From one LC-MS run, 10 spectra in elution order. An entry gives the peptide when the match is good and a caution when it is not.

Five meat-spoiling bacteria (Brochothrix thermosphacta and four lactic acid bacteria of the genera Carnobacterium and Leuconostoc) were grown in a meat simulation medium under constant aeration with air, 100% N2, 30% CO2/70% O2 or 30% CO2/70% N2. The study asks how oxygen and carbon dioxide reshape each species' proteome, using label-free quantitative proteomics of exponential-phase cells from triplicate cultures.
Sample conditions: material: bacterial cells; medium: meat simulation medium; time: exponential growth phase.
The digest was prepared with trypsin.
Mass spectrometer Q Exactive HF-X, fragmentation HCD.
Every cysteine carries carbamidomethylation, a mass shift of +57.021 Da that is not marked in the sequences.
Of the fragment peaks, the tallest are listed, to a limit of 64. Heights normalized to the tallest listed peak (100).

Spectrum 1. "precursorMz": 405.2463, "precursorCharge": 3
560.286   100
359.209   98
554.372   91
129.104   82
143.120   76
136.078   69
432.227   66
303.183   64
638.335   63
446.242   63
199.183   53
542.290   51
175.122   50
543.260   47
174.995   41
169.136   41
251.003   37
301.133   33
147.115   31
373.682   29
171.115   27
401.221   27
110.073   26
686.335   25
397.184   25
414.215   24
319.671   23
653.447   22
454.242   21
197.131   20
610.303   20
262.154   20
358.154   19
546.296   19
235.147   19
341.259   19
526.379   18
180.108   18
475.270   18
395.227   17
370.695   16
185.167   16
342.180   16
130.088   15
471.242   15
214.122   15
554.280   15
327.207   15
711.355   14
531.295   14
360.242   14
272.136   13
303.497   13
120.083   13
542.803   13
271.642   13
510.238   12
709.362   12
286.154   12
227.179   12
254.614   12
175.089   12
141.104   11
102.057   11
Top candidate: KVIVGGVNSPSR via the M+1 peak (99%)
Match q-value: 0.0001; Observed mass: 1212.717 Da (M+1 peak)
Labelled peaks: y1 at 175.122; y2 at 262.154; y3 at 359.209; y3++ at 180.108; y4 at 446.242; y5 at 560.286; b3 at 341.259; b6 at 554.372; b7 at 653.447; y3-NH3 at 342.180; y5-NH3 at 543.260; y5-H2O++ at 271.642; y5-NH3++ at 272.136; a6 at 526.379; internal-VGG at 214.122; internal-IVGG at 327.207

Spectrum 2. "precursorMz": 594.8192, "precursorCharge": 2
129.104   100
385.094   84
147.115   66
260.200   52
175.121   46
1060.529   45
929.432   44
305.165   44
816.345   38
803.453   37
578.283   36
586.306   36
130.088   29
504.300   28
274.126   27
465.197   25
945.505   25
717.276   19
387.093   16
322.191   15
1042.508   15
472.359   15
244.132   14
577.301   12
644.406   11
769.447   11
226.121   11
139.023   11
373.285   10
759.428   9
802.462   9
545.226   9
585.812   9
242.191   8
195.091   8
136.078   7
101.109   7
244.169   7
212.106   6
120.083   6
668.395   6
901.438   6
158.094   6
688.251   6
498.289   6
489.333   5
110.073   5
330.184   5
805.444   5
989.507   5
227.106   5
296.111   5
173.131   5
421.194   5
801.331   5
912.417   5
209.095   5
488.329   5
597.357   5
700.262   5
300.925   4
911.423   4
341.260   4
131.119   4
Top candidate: KDGEN(deam)GDVILK (99%)
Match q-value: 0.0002; Observed mass: 1187.624 Da
Labelled peaks: y1 at 147.115; y2 at 260.200; y3 at 373.285; y4 at 472.359; y6 at 644.406; y7 at 759.428; y9 at 945.505; y10 at 1060.529; b2 at 244.132; b5 at 545.226; b7 at 717.276; b8 at 816.345; b9 at 929.432; b10 at 1042.508; y1-H2O at 129.104; y1-NH3 at 130.088; y2-H2O at 242.191; b2-H2O at 226.121; b2-NH3 at 227.106; b9-H2O at 911.423; a1 at 101.109; a9 at 901.438; parent-H2O++ at 585.812; parent-NH3++ at 586.306

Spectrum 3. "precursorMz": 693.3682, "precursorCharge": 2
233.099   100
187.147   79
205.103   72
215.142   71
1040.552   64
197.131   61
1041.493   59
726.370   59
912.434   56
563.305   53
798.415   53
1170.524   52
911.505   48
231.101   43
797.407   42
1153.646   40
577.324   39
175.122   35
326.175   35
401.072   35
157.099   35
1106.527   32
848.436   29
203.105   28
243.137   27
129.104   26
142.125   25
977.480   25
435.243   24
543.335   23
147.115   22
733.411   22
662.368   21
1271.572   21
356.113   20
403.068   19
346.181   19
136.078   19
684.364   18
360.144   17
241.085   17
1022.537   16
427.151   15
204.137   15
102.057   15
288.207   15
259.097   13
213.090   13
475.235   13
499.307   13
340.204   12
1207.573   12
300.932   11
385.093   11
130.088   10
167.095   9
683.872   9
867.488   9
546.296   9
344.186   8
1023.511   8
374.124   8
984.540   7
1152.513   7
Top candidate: TMIELD(-h2o)GTPNKGK (50%) / TMIELDGT(-h2o)PNKGK (40%)
Observed mass: 1384.722 Da
Labelled peaks (best match): y1 at 147.115; y2 at 204.137; y5 at 543.335; y8 at 798.415; y9 at 911.505; y10 at 1040.552; y11 at 1153.646; y11++ at 577.324; b2 at 233.099; b3 at 346.181; y1-H2O at 129.104; y1-NH3 at 130.088; y10-H2O at 1022.537; a2 at 205.103; parent-H2O++ at 684.364; internal-PNK at 340.204; immonium E at 102.057

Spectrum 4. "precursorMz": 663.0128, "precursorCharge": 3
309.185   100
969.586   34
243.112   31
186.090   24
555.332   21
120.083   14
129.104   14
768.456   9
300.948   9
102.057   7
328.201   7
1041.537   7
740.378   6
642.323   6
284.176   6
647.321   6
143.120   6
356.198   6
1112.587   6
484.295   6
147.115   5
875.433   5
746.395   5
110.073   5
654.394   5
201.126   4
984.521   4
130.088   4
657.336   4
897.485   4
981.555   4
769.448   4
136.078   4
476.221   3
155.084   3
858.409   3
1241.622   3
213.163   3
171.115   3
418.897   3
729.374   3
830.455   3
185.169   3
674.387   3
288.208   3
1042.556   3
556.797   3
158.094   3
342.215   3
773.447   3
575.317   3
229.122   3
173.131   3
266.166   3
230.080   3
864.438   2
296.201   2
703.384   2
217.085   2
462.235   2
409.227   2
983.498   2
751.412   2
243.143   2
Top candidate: (carb)-KFEQAVEAGSENVASLHK (80%)
Observed mass: 1986.017 Da
Labelled peaks: y1 at 147.115; y2 at 284.176; y4 at 484.295; y5 at 555.332; y6 at 654.394; y7 at 768.456; y8 at 897.485; y9 at 984.521; y10 at 1041.537; y11 at 1112.587; y11++ at 556.797; y12 at 1241.622; b5 at 647.321; b6 at 746.395; b7 at 875.433; y1-H2O at 129.104; y1-NH3 at 130.088; y2-H2O at 266.166; y7-NH3 at 751.412; b6-NH3 at 729.374; b7-NH3 at 858.409; parent-NH3+++ at 657.336; internal-ASLH at 409.227; internal-FEQA at 476.221; immonium E at 102.057; immonium H at 110.073; immonium F at 120.083

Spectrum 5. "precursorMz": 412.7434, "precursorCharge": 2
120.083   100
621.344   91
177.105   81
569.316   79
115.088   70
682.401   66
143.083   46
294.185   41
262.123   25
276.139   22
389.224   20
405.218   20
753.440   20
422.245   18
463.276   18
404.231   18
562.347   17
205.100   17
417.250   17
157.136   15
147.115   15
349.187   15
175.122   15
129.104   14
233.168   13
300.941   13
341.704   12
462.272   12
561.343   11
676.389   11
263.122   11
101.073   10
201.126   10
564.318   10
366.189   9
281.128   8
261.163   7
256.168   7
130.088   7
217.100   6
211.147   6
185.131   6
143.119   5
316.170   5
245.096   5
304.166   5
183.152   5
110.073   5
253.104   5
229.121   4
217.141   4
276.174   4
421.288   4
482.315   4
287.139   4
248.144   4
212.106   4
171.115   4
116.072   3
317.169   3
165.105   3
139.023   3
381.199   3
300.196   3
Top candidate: AALFQFK (99%)
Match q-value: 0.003; Observed mass: 823.472 Da
Labelled peaks: y1 at 147.115; y2 at 294.185; y3 at 422.245; y4 at 569.316; y5 at 682.401; y5++ at 341.704; y6 at 753.440; b2 at 143.083; b3 at 256.168; y1-H2O at 129.104; y1-NH3 at 130.088; y2-H2O at 276.174; y3-NH3 at 405.218; a2 at 115.088; parent-NH3++ at 404.231; internal-AL-CO at 157.136; internal-AL at 185.131; internal-LF-CO at 233.168; internal-FQ-CO at 248.144; internal-LF at 261.163; internal-FQ at 276.139; internal-LFQ at 389.224; immonium Q at 101.073; immonium F at 120.083

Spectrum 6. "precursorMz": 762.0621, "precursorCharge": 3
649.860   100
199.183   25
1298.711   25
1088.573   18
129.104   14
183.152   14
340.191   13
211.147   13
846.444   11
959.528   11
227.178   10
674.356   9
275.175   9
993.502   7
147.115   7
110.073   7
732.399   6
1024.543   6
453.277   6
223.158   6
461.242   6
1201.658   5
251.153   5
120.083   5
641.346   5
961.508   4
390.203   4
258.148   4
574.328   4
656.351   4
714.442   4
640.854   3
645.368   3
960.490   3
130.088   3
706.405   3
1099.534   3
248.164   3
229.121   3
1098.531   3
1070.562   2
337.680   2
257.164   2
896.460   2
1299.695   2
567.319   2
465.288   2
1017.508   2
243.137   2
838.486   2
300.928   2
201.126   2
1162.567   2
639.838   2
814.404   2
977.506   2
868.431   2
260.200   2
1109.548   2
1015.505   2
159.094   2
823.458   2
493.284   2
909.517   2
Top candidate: HIELYPDFFKPYDAEAVTK via the M+1 peak (90%)
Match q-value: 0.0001; Observed mass: 2283.164 Da (M+1 peak)
Labelled peaks: y1 at 147.115; y2 at 248.164; y9 at 993.502; b2 at 251.153; b4 at 493.284; b5 at 656.351; b7 at 868.431; b8 at 1015.505; b9 at 1162.567; y1-H2O at 129.104; y1-NH3 at 130.088; y4-NH3++ at 201.126; a2 at 223.158; a4 at 465.288; immonium H at 110.073; immonium F at 120.083

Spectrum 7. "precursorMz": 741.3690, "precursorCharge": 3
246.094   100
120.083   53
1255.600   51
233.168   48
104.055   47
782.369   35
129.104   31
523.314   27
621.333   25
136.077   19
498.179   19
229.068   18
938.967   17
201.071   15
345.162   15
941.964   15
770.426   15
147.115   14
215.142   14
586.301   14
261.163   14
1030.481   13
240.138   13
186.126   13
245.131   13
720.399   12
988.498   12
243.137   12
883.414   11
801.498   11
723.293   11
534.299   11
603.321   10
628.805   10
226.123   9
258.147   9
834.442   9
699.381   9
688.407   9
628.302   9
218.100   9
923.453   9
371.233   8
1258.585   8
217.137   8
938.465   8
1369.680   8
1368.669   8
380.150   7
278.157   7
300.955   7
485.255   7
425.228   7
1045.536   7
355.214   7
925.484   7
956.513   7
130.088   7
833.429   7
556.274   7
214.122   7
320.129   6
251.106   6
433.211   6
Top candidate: MNVSYEKLPQFTPEMFMK via the M+2 peak (99%)
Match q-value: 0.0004; Observed mass: 2221.085 Da (M+2 peak)
Labelled peaks: y1 at 147.115; y2 at 278.157; y3 at 425.228; y4 at 556.274; y6 at 782.369; y7 at 883.414; y8 at 1030.481; y10 at 1255.600; y10++ at 628.302; y11 at 1368.669; y15++ at 938.465; b2 at 246.094; b3 at 345.162; y1-H2O at 129.104; y1-NH3 at 130.088; y7-H2O++ at 433.211; b2-NH3 at 229.068; a2 at 218.100; internal-NV-CO at 186.126; internal-NV at 214.122; internal-PQ at 226.123; internal-EK-H2O at 240.138; internal-SY at 251.106; internal-EK at 258.147; internal-EKL at 371.233; internal-SYE at 380.150; internal-YEKL at 534.299; immonium M at 104.055; immonium F at 120.083; immonium Y at 136.077; y10++ iso1 at 628.805; y15++ iso1 at 938.967; y11 iso1 at 1369.680

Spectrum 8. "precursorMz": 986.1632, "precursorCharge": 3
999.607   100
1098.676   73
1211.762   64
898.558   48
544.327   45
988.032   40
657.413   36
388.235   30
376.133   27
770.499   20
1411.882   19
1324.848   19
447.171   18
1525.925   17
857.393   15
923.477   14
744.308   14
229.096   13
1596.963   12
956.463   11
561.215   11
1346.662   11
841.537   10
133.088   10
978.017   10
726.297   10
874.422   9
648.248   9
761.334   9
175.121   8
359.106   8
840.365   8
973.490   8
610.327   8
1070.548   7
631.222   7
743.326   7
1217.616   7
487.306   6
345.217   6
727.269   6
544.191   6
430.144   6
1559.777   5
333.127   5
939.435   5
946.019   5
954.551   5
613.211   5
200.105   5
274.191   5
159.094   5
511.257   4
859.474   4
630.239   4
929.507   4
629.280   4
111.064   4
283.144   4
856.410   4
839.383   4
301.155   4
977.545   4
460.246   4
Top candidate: unidentified
Observed mass: 2955.468 Da

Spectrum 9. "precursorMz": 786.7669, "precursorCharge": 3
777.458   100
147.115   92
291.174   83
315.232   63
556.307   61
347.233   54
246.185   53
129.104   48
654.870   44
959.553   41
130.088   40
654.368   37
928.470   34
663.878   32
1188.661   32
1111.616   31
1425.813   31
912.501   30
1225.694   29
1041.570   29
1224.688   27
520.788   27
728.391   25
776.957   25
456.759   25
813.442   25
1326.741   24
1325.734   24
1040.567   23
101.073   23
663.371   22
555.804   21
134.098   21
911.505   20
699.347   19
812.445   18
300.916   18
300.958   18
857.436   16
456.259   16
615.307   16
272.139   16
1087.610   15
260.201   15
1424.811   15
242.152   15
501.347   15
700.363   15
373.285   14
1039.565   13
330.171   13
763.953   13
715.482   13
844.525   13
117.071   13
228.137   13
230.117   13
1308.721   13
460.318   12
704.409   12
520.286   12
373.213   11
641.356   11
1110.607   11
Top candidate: DKEELIEALQTQDETLQLLK via the M+1 peak (98%)
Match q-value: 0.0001; Observed mass: 2357.279 Da (M+1 peak)
Labelled peaks: y1 at 147.115; y2 at 260.201; y3 at 373.285; y4 at 501.347; y6 at 715.482; y7 at 844.525; y8 at 959.553; y9 at 1087.610; y10 at 1188.661; b5 at 615.307; b6 at 728.391; b7 at 857.436; b8 at 928.470; y1-H2O at 129.104; y1-NH3 at 130.088; immonium Q at 101.073

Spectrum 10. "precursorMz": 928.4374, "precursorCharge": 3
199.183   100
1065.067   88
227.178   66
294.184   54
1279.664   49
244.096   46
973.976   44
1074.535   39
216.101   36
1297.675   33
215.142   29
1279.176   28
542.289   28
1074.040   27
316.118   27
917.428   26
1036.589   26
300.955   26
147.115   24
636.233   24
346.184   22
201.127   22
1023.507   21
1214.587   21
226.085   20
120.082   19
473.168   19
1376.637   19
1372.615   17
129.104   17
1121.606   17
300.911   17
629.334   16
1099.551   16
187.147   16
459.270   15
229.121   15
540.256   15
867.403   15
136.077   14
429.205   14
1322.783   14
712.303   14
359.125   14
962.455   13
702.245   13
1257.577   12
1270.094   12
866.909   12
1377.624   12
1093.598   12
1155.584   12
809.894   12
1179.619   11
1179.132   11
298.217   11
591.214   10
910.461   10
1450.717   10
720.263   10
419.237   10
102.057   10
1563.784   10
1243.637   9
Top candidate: NEDNYTVLTDIQGLEDHLGDMDFK via the M+1 peak (99%)
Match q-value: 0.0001; Observed mass: 2782.290 Da (M+1 peak)
Labelled peaks: y1 at 147.115; y2 at 294.184; y4 at 540.256; y6 at 712.303; y8 at 962.455; y12 at 1376.637; y15++ at 866.909; y16++ at 917.428; y17++ at 973.976; y18++ at 1023.507; y19++ at 1074.040; y22++ at 1270.094; b2 at 244.096; b3 at 359.125; b4 at 473.168; b5 at 636.233; y1-H2O at 129.104; b2-H2O at 226.085; b6-NH3 at 720.263; a2 at 216.101; immonium E at 102.057; immonium F at 120.082; immonium Y at 136.077; y15++ iso1 at 867.403; y19++ iso1 at 1074.535